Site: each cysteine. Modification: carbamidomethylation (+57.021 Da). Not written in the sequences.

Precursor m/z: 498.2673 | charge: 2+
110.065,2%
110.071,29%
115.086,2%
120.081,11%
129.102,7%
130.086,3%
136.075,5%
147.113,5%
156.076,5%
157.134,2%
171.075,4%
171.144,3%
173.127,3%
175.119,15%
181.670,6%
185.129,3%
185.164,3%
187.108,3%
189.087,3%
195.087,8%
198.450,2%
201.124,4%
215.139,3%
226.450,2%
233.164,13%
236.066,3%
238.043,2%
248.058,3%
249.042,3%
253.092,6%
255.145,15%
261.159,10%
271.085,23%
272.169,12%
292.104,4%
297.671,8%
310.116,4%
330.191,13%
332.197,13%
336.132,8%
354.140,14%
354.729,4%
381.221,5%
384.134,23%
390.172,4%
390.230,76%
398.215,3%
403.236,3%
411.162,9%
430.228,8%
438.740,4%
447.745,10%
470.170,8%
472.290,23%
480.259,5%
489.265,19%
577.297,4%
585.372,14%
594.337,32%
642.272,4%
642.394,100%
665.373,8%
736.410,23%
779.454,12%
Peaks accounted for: [(110.071, "imm. H"), (173.127, "internal LS-CO"), (175.119, "y1"), (189.087, "a2"), (195.087, "internal HG"), (201.124, "internal LS"), (253.092, "internal DH"), (255.145, "y2-NH3"), (272.169, "y2"), (310.116, "internal DHG"), (336.132, "b3-H2O"), (354.140, "b3"), (381.221, "y7-H2O(2+)"), (390.230, "y7(2+)"), (411.162, "b4"), (438.740, "y8-H2O(2+)"), (447.745, "y8(2+)"), (472.290, "y4"), (489.265, "prec-H2O(2+)"), (585.372, "y5"), (642.394, "y6"), (779.454, "y7")]
Shortlist:
1) TDHGLSLPR | high
Chemical formula: C42H70N14O14
Backbone bonds with an ion: 7 of 8
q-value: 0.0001
Protein match: 2-isopropylmalate synthase (leuA, P9WQB3)
Protein positions: 443-451
Organism: Mycobacterium tuberculosis
Residues the ladder does not order: S6-L7

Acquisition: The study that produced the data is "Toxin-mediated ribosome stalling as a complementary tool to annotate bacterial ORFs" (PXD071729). The sample was prepared from Mycobacterium tuberculosis H37Rv. Proteins were subjected to digestion with trypsin. For these measurements the instrument was Orbitrap Eclipse.